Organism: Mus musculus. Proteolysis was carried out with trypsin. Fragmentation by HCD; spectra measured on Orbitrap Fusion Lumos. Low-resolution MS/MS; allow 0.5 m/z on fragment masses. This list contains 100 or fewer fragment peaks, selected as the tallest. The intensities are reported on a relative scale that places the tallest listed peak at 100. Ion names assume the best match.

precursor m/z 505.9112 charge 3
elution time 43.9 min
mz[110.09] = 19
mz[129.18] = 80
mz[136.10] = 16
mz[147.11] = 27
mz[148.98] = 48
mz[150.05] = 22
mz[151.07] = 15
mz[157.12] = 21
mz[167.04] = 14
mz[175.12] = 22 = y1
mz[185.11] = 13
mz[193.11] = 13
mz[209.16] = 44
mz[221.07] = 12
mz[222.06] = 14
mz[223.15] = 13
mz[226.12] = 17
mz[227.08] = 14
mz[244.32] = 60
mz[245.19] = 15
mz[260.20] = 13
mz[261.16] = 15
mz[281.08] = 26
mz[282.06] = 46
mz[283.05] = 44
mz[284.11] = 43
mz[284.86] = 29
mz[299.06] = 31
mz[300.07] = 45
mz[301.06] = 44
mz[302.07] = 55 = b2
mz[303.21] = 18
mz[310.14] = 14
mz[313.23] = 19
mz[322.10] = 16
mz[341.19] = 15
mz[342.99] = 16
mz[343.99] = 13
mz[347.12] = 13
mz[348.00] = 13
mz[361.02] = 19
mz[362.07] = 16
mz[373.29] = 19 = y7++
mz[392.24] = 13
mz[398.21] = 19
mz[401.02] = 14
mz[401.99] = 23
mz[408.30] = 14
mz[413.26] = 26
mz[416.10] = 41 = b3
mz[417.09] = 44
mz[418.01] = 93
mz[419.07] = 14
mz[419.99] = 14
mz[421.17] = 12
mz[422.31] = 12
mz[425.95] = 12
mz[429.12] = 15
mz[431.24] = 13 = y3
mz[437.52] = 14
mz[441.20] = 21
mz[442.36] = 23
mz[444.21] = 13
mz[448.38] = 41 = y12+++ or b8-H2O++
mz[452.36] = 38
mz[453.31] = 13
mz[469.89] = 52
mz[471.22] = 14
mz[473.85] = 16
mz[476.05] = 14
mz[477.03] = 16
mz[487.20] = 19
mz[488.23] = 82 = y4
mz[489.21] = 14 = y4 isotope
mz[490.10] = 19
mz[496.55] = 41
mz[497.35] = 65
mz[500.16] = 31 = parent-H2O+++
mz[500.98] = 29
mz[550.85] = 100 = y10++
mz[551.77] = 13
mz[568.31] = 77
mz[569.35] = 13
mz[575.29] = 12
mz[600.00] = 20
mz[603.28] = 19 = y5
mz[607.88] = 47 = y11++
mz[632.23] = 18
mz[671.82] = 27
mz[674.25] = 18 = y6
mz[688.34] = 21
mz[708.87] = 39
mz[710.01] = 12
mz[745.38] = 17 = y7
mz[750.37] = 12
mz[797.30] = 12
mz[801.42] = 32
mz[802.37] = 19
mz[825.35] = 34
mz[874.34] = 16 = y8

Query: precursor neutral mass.
The expression (m/z − 1.00728) × 3 evaluates to 1514.712 Da.

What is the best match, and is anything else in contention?
(ac)-MKNPEEAADGKQR (99%)